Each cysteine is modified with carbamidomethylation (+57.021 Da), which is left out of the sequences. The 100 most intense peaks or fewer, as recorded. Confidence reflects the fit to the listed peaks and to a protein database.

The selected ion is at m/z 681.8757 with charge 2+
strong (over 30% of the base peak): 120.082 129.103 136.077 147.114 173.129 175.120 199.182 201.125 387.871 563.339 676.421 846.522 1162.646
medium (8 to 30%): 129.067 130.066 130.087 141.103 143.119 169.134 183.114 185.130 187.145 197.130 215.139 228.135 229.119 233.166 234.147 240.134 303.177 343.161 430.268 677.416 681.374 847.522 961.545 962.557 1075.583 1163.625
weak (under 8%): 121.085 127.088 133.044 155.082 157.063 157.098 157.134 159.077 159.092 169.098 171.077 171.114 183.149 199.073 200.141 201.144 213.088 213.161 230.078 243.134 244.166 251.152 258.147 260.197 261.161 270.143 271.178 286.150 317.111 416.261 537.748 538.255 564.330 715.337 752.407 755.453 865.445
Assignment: SLSNDGLLFIQR
Confidence in the match: 0.99
Modifications: none | Formula: C60H99N17O19 | Share of listed intensity explained: 44% | Backbone bonds with an ion: 9 of 11 | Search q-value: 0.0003 | Neutral mass: 1361.737 Da | Residues whose order the peaks leave open: S1-L2, G6-L7
Peak assignments: 120.082 is immonium F, 121.085 is immonium F isotope, 173.129 is a2, 175.120 is y1, 183.114 is b2-H2O, 201.125 is b2, 270.143 is b3-H2O, 286.150 is y2-NH3, 303.177 is y2, 317.111 is SND internal, 416.261 is y3, 563.339 is y4, 676.421 is y5, 846.522 is y7, 847.522 is y7 isotope, 961.545 is y8, 962.557 is y8 isotope, 1075.583 is y9, 1162.646 is y10

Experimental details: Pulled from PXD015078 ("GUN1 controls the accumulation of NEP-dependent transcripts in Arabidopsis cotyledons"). The sample was sourced from Arabidopsis thaliana. Experimental condition: strain: Col-0; genotype: wild type; material: seedlings (cotyledons); treatment: lincomycin; time: 6 days after sowing; extract: soluble protein fraction. Protease: trypsin. MS instrument: Q Exactive.